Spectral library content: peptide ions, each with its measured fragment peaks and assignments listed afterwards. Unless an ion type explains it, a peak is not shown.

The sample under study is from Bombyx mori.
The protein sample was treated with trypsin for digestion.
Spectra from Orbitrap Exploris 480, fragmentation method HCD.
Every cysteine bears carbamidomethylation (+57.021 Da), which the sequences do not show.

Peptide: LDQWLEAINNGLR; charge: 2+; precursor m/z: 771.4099
159.09   17 (Imm-W)
175.12   20 (y1+)
201.12   10 (a2+)
229.12   22 (b2+)
244.09   14 (int. DQ)
272.18   6 (int. WL-CO)
287.15   6 (int. QW-CO)
300.17   5 (int. WL)
315.15   6 (int. QW)
328.20   4 (y3-NH3+)
339.17   5 (b3-H2O+)
357.18   37 (b3+)
428.23   6 (int. QWL)
430.17   8 (int. DQW)
459.27   6 (y4+)
543.26   15 (b4+)
556.29   6 (y5-NH3+)
573.31   26 (y5+)
648.35   7 (y11-H2O++)
686.39   26 (y6+)
757.43   51 (y7+)
868.46   8 (y8-H2O+)
869.46   6 (y8-NH3+)
886.48   100 (y8+)
982.53   5 (y9-NH3+)
999.56   80 (y9+)
1185.64   52 (y10+)
1296.68   6 (y11-NH3+)
Conf.: firm, 99%

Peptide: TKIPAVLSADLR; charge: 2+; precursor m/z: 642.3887
141.10   4 (int. PA-CO)
143.12   1 (int. AV-CO)
158.09   2 (y1-NH3+)
169.10   8 (int. PA)
171.11   1 (int. AV)
175.12   6 (y1+)
183.15   3 (int. IP-CO)
201.12   1 (int. LS)
211.14   2 (int. IP)
212.14   5 (b2-H2O+)
230.15   35 (b2+)
268.17   5 (int. PAV)
288.20   23 (y2+)
300.16   2 (int. ADL)
315.24   1 (a3+)
325.23   10 (b3-H2O+)
343.24   29 (b3+)
381.25   2 (int. IPAV)
471.28   6 (y9++)
561.30   5 (y5+)
674.39   7 (y6+)
773.45   6 (y7+)
844.49   7 (y8+)
923.53   1 (y9-H2O+)
924.53   2 (y9-NH3+)
941.54   100 (y9+)
1054.63   12 (y10+)
Conf.: firm, 99%

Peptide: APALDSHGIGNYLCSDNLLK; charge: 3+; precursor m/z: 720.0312
169.10   61 (b2+)
171.11   9 (int. GI)
240.13   20 (b3+)
260.20   20 (y2+)
373.28   8 (y3+)
375.18   8 (b8++)
397.21   8 (int. PALD)
425.22   11 (y7++)
477.14   11 (int. CSDN)
487.32   14 (y4+)
517.26   17 (b11++)
598.79   10 (b12++)
602.36   8 (y5+)
689.39   31 (y6+)
749.36   9 (b8+)
832.39   7 (y7-NH3+)
849.42   100 (y7+)
862.45   9 (b9+)
962.49   45 (y8+)
995.49   19 (y18++)
1033.51   23 (b11+)
1196.58   15 (b12+)
1296.62   20 (y11+)
1466.75   11 (y13+)
Conf.: good, 90%

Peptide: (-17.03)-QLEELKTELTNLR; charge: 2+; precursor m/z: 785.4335
175.12   15 (y1+)
197.13   10 (a2+)
225.12   14 (b2+)
241.08   13 (int. EE-H2O)
242.19   10 (int. LK)
259.09   34 (int. EE)
288.20   17 (y2+)
326.17   8 (a3+)
354.17   36 (b3+)
402.25   3 (y3+)
465.20   4 (b4-H2O+)
483.21   32 (b4+)
487.79   16 (y8++)
503.29   13 (y4+)
535.32   3 (y9-H2O++)
544.33   6 (y9++)
596.29   3 (b5+)
599.84   6 (y10-H2O++)
616.38   19 (y5+)
673.37   3 (y11++)
745.42   28 (y6+)
776.43   15 (prec-H2O++)
825.43   6 (b7+)
828.46   7 (y7-H2O+)
846.47   100 (y7+)
954.48   4 (b8+)
974.57   60 (y8+)
1087.64   18 (y9+)
1216.69   4 (y10+)
Conf.: good, 90%